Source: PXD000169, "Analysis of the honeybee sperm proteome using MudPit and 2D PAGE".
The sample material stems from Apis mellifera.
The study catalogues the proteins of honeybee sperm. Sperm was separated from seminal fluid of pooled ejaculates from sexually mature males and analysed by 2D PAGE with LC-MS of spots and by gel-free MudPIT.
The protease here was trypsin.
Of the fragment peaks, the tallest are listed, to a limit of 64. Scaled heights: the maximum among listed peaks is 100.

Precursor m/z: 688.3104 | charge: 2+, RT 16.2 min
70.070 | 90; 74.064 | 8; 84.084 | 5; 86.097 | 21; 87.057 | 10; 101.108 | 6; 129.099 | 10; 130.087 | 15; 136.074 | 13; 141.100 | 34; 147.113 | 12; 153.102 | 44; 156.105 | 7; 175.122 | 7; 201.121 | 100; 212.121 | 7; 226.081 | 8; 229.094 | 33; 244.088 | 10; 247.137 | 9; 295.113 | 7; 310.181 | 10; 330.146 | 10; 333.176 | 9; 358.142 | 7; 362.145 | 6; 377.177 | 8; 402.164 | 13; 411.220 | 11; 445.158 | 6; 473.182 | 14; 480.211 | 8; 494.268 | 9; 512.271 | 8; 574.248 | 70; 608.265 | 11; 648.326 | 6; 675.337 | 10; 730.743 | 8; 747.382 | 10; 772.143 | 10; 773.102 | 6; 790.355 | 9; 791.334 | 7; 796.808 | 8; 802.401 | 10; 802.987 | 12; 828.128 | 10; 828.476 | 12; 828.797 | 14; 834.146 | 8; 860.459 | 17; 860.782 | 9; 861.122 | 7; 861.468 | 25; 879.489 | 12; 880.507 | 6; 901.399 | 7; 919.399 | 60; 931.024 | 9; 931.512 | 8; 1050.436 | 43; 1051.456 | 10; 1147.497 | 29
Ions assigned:
m/z 147.113: y1 +K
m/z 310.181: y2 +Y
m/z 411.220: y3 +T
m/z 512.271: y4 +T
m/z 675.337: y5 +Y
m/z 790.355: y6 +D
m/z 919.399: y7 +E
m/z 1050.436: y8 +M
m/z 1147.497: y9 +P
m/z 574.248: y9(2+)
m/z 129.099: y1-H2O
m/z 130.087: y1-NH3
m/z 494.268: y4-H2O
m/z 901.399: y7-H2O
m/z 201.121: a2
m/z 358.142: int. PME
m/z 86.097: L/I immonium
m/z 101.108: K immonium
m/z 136.074: Y immonium
m/z 1051.456: y8 iso1
ID: DIPMEDYTTYK
Chance of being right: 99%
Modifications: none | Molecular formula: C61H90N12O22S | Calculated monoisotopic mass: 1374.6013 Da | Share of listed intensity explained: 44% | Bonds covered: 9 of 10 | Observed mass: 1374.606 Da